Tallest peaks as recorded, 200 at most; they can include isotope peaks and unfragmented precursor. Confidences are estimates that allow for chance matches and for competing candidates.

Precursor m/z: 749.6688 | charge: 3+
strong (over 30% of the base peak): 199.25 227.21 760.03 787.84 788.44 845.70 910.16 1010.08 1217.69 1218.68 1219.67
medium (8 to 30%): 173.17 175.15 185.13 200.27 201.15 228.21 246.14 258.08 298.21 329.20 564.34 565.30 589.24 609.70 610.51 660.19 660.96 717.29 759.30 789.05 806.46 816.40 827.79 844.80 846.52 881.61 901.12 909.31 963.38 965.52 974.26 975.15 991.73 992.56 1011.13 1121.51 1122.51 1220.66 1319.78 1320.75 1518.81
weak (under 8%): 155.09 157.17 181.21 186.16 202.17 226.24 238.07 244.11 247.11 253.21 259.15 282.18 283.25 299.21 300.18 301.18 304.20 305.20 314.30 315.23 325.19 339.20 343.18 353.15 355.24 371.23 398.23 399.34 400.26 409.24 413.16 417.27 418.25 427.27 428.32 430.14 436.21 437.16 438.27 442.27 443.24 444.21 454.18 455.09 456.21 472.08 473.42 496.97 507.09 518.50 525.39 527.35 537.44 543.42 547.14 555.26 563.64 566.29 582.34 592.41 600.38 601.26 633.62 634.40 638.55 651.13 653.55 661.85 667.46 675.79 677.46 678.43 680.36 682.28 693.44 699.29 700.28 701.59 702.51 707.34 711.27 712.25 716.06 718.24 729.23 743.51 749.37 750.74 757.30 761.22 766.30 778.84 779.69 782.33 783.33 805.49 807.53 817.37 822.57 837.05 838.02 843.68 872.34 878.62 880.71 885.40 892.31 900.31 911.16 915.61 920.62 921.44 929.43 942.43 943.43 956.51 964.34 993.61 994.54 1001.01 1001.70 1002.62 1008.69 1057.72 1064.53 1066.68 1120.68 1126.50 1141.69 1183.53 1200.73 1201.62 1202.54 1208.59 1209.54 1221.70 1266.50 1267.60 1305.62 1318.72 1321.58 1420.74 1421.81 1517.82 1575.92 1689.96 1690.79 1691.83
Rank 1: GPQLFHM[+15.9949]DPSGTFVQC[+125.0477]DAR [probable, 90%]
Elemental formula: C97H143N27O31S2
Intensity explained: 10%
Neutral mass: 2245.985 Da
Fragment annotation: 155.09 -> b2, 175.15 -> y1, 246.14 -> y2, 283.25 -> b3, 543.42 -> b5, 589.24 -> y4, 680.36 -> b6, 717.29 -> y5, 718.24 -> y5 iso1, 816.40 -> y6, 817.37 -> y6 iso1, 942.43 -> b8, 943.43 -> b8 iso1, 963.38 -> y7, 964.34 -> y7 iso1, 992.56 -> b17-H2O++, 1064.53 -> y8, 1121.51 -> y9, 1122.51 -> y9 iso1, 1126.50 -> b10, 1183.53 -> b11, 1208.59 -> y10, 1305.62 -> y11, 1420.74 -> y12

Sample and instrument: The study covers Homo sapiens and Mus musculus. Sample details: extract: in-gel tryptic digest. The proteins underwent trypsin digestion. Measured on Orbitrap Fusion Lumos (HCD). Fragment tolerance: 0.5 m/z.